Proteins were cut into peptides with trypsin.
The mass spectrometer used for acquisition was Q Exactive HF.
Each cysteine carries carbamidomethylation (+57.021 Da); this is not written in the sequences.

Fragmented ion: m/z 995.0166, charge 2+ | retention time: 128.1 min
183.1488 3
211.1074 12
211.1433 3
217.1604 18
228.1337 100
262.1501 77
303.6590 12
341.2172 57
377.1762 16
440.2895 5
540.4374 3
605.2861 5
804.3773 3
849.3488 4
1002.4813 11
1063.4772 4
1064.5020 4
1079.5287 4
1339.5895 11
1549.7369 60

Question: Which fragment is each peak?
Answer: internal PL-CO at 183.1488, b(2)-NH3 at 211.1074, internal PL at 211.1433, b(2) at 228.1337, y(2) at 262.1501, b(3) at 341.2172, y(3) at 377.1762, b(4) at 440.2895, y(5) at 605.2861, y(7) at 849.3488, y(9) at 1063.4772, y(11) at 1339.5895, y(13) at 1549.7369

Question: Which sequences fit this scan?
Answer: VQIVPLFETIEDLDN[Deamidated]SR
Match probability: 0.99
Also possible: none close

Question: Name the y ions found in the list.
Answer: y2, y3, y5, y7, y9, y11 and y13.

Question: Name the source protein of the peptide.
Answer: Phosphoenolpyruvate carboxylase (ppc, Q8DV10), residues 520 to 536.

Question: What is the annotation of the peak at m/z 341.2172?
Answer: The m/z 341.2172 peak is b(3), meaning the first 3 residues (VQI), charge 1+.